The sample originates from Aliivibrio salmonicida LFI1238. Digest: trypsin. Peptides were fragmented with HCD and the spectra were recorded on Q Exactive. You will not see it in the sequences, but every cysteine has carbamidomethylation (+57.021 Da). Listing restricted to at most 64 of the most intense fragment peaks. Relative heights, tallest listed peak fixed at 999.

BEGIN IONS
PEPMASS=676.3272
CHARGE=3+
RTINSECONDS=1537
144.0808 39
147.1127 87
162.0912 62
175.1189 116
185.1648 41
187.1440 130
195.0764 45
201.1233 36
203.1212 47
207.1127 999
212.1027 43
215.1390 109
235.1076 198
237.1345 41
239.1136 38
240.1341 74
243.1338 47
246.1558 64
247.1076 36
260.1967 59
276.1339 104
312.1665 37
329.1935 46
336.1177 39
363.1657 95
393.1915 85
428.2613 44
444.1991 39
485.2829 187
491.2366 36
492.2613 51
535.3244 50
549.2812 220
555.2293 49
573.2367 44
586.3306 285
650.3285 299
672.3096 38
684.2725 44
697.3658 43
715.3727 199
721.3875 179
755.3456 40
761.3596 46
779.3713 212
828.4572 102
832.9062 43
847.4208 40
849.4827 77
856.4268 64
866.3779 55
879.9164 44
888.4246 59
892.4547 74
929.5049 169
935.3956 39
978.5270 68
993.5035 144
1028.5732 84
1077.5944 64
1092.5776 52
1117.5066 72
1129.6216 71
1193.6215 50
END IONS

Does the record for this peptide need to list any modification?
Yes, the peptide bears oxidation on M16.

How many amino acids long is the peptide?
18 residues in total.

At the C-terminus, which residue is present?
It is arginine (R).

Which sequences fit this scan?
1) SFQYGNHTVTLETGVM[Oxidation]AR [99%]

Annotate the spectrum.
mz,ion
175.1189,y1
246.1558,y2
393.1915,y3
492.2613,y4
549.2812,y5
650.3285,y6
779.3713,y7
892.4547,y8
993.5035,y9
1092.5776,y10
1193.6215,y11
832.9062,y15(2+)
235.1076,b2
363.1657,b3
935.3956,b8
329.1935,y3-64
428.2613,y4-64
485.2829,y5-64
586.3306,y6-64
715.3727,y7-64
761.3596,y7-18
828.4572,y8-64
929.5049,y9-64
1028.5732,y10-64
1129.6216,y11-64
888.4246,y16-17(2+)
1117.5066,b10-18
207.1127,a2
187.1440,internal-TL-28
201.1233,internal-TV
215.1390,internal-TL
239.1136,internal-HT
243.1338,internal-LE
276.1339,internal-FQ

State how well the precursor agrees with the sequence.
Against the calculated m/z of 676.3266, the error is +1.0 ppm.